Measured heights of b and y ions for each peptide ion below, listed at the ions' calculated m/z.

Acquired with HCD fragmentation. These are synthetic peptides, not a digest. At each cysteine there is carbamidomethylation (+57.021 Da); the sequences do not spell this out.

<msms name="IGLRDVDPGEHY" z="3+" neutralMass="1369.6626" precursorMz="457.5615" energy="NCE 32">
<peak_list>
  <p mass="171.113" y="6" ion="b2"/>
  <p mass="182.081" y="6" ion="y1"/>
  <p mass="278.166" y="5" ion="b5++"/>
  <p mass="301.632" y="24" ion="y5++"/>
  <p mass="319.140" y="45" ion="y2"/>
  <p mass="385.214" y="5" ion="b7++"/>
  <p mass="440.298" y="2" ion="b4"/>
  <p mass="448.183" y="5" ion="y3"/>
  <p mass="505.204" y="18" ion="y4"/>
  <p mass="555.325" y="11" ion="b5"/>
  <p mass="600.786" y="5" ion="y10++"/>
  <p mass="602.257" y="100" ion="y5"/>
  <p mass="629.297" y="33" ion="y11++"/>
  <p mass="654.393" y="5" ion="b6"/>
  <p mass="717.284" y="2" ion="y6"/>
  <p mass="769.420" y="29" ion="b7"/>
</peak_list>
</msms>

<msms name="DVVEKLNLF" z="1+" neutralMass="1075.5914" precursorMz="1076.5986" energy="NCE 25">
<peak_list>
  <p mass="215.103" y="6" ion="b2"/>
  <p mass="314.171" y="15" ion="b3"/>
  <p mass="443.214" y="29" ion="b4"/>
  <p mass="571.309" y="19" ion="b5"/>
  <p mass="634.392" y="23" ion="y5"/>
  <p mass="684.393" y="76" ion="b6"/>
  <p mass="763.435" y="21" ion="y6"/>
  <p mass="798.436" y="53" ion="b7"/>
  <p mass="862.503" y="9" ion="y7"/>
  <p mass="911.520" y="100" ion="b8"/>
  <p mass="961.572" y="4" ion="y8"/>
</peak_list>
</msms>

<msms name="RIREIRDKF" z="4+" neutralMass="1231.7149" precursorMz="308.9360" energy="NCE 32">
<peak_list>
  <p mass="166.086" y="20" ion="y1"/>
  <p mass="213.650" y="19" ion="b3++"/>
  <p mass="270.192" y="9" ion="b2"/>
  <p mass="275.512" y="29" ion="b6+++"/>
  <p mass="278.172" y="21" ion="b4++"/>
  <p mass="313.854" y="100" ion="b7+++"/>
  <p mass="334.714" y="8" ion="b5++"/>
  <p mass="339.700" y="3" ion="y5++"/>
  <p mass="356.553" y="12" ion="b8+++"/>
  <p mass="409.208" y="1" ion="y3"/>
  <p mass="412.764" y="4" ion="b6++"/>
  <p mass="470.278" y="9" ion="b7++"/>
  <p mass="565.309" y="2" ion="y4"/>
  <p mass="668.420" y="3" ion="b5"/>
</peak_list>
</msms>

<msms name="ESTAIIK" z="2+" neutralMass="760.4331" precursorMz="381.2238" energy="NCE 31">
<peak_list>
  <p mass="147.113" y="88" ion="y1"/>
  <p mass="217.082" y="2" ion="b2"/>
  <p mass="260.197" y="100" ion="y2"/>
  <p mass="273.186" y="3" ion="y5++"/>
  <p mass="373.281" y="43" ion="y3"/>
  <p mass="389.167" y="1" ion="b4"/>
  <p mass="444.318" y="56" ion="y4"/>
  <p mass="545.366" y="21" ion="y5"/>
  <p mass="632.398" y="8" ion="y6"/>
</peak_list>
</msms>

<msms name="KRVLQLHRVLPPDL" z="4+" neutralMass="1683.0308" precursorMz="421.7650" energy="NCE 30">
<peak_list>
  <p mass="132.102" y="52" ion="y1"/>
  <p mass="247.129" y="6" ion="y2"/>
  <p mass="344.182" y="2" ion="y3"/>
  <p mass="344.558" y="9" ion="b8+++"/>
  <p mass="369.753" y="1" ion="b6++"/>
  <p mass="377.580" y="12" ion="b9+++"/>
  <p mass="415.275" y="91" ion="b10+++"/>
  <p mass="441.234" y="2" ion="y4"/>
  <p mass="447.626" y="40" ion="b11+++"/>
  <p mass="479.977" y="2" ion="b12+++"/>
  <p mass="516.333" y="7" ion="b8++"/>
  <p mass="518.319" y="39" ion="b13+++"/>
  <p mass="519.319" y="3" ion="y13+++"/>
  <p mass="565.867" y="16" ion="b9++"/>
  <p mass="622.409" y="100" ion="b10++"/>
  <p mass="625.414" y="1" ion="b5"/>
</peak_list>
</msms>

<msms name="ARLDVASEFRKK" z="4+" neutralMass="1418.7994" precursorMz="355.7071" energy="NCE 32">
<peak_list>
  <p mass="147.113" y="8" ion="y1"/>
  <p mass="228.146" y="18" ion="b2"/>
  <p mass="228.632" y="3" ion="b4++"/>
  <p mass="275.208" y="2" ion="y2"/>
  <p mass="289.692" y="4" ion="y4++"/>
  <p mass="322.191" y="2" ion="y8+++"/>
  <p mass="341.230" y="7" ion="b3"/>
  <p mass="354.214" y="4" ion="y5++"/>
  <p mass="397.730" y="25" ion="y6++"/>
  <p mass="398.228" y="10" ion="y10+++"/>
  <p mass="431.309" y="4" ion="y3"/>
  <p mass="433.248" y="13" ion="y7++"/>
  <p mass="456.257" y="100" ion="b4"/>
  <p mass="482.782" y="2" ion="y8++"/>
  <p mass="555.325" y="14" ion="b5"/>
  <p mass="578.377" y="30" ion="y4"/>
  <p mass="707.420" y="13" ion="y5"/>
  <p mass="794.452" y="12" ion="y6"/>
  <p mass="865.489" y="2" ion="y7"/>
</peak_list>
</msms>

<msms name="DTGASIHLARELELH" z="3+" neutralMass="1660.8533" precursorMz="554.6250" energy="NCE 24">
<peak_list>
  <p mass="156.077" y="16" ion="y1"/>
  <p mass="217.082" y="21" ion="b2"/>
  <p mass="269.161" y="7" ion="y2"/>
  <p mass="274.103" y="5" ion="b3"/>
  <p mass="345.140" y="7" ion="b4"/>
  <p mass="432.173" y="2" ion="b5"/>
  <p mass="434.238" y="2" ion="y7++"/>
  <p mass="490.780" y="4" ion="y8++"/>
  <p mass="545.257" y="1" ion="b6"/>
  <p mass="559.309" y="16" ion="y9++"/>
  <p mass="615.851" y="10" ion="y10++"/>
  <p mass="632.836" y="1" ion="b12++"/>
  <p mass="659.367" y="32" ion="y11++"/>
  <p mass="694.886" y="13" ion="y12++"/>
  <p mass="697.357" y="11" ion="b13++"/>
  <p mass="723.397" y="100" ion="y13++"/>
  <p mass="753.899" y="6" ion="b14++"/>
  <p mass="796.431" y="1" ion="y6"/>
</peak_list>
</msms>

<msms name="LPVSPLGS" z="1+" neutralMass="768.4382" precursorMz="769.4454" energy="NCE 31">
<peak_list>
  <p mass="211.144" y="52" ion="b2"/>
  <p mass="276.155" y="4" ion="y3"/>
  <p mass="310.213" y="11" ion="b3"/>
  <p mass="373.208" y="100" ion="y4"/>
  <p mass="397.245" y="42" ion="b4"/>
  <p mass="460.240" y="50" ion="y5"/>
  <p mass="494.297" y="12" ion="b5"/>
  <p mass="607.381" y="12" ion="b6"/>
  <p mass="656.361" y="28" ion="y7"/>
  <p mass="664.403" y="4" ion="b7"/>
</peak_list>
</msms>

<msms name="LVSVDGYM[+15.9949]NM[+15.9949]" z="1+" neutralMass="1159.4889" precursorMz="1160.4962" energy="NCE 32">
<peak_list>
  <p mass="166.053" y="15" ion="y1"/>
  <p mass="213.160" y="16" ion="b2"/>
  <p mass="280.096" y="79" ion="y2"/>
  <p mass="300.192" y="22" ion="b3"/>
  <p mass="427.132" y="100" ion="y3"/>
  <p mass="514.287" y="6" ion="b5"/>
  <p mass="590.195" y="19" ion="y4"/>
  <p mass="647.216" y="16" ion="y5"/>
  <p mass="762.243" y="18" ion="y6"/>
</peak_list>
</msms>

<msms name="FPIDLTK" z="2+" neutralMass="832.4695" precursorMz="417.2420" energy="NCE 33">
<peak_list>
  <p mass="147.113" y="46" ion="y1"/>
  <p mass="245.128" y="9" ion="b2"/>
  <p mass="248.160" y="39" ion="y2"/>
  <p mass="343.708" y="100" ion="y6++"/>
  <p mass="361.245" y="26" ion="y3"/>
  <p mass="473.239" y="3" ion="b4"/>
  <p mass="476.271" y="65" ion="y4"/>
  <p mass="589.356" y="77" ion="y5"/>
  <p mass="686.408" y="54" ion="y6"/>
</peak_list>
</msms>